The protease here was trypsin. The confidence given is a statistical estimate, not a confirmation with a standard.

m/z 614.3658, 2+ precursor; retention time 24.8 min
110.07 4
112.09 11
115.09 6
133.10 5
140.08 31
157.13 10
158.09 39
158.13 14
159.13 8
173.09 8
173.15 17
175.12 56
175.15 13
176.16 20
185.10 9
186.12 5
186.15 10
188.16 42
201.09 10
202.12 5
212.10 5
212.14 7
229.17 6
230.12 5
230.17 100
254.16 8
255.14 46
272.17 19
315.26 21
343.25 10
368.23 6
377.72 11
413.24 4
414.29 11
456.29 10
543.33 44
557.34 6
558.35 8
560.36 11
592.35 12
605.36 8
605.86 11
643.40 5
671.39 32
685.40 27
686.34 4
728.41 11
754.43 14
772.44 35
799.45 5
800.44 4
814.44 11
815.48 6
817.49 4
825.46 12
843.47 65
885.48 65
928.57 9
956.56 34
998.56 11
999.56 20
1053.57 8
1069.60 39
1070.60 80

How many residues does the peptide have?
Number of residues: 9.

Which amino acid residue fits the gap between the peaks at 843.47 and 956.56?
Gap: 113.09 | Match: leucine or isoleucine (L/I) | Residue mass: 113.08

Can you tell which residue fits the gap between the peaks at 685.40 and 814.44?
They sit 129.04 apart, and that matches glutamate (E) (residue mass 129.04).

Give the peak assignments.
y1 +R = 175.12, y2 +P = 272.17, y4 +AL = 456.29, y5 +T = 557.34, y6 +Q = 685.40, y7 +E = 814.44, y8 +A = 885.48, b1 +(tmt)-I = 343.25, b2 +A = 414.29, b3 +E = 543.33, b4 +Q = 671.39, b5 +T = 772.44, b6 +A = 843.47, b7 +L = 956.56, y1-17 = 158.09, y2-18 = 254.16, y2-17 = 255.14, y3-17 = 368.23, b5-18 = 754.43, b6-18 = 825.46, a1 = 315.26, a4 = 643.40, a6 = 815.48, a7 = 928.57, prec-18(2+) = 605.36, prec-17(2+) = 605.86, TA internal = 173.09, AE internal = 201.09, QT-28 internal = 202.12, QT-18 internal = 212.10, QT internal = 230.12, R-17 immonium = 112.09, intact tag = 230.17

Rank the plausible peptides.
(tmt)-IAEQTALPR
How sure: very strong

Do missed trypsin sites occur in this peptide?
None present.

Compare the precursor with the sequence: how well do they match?
With a calculated m/z of 614.3666, the error comes to -1.2 ppm.

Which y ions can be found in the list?
y1, y2, y4, y5, y6, y7 and y8.

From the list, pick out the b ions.
b1, b2, b3, b4, b5, b6 and b7.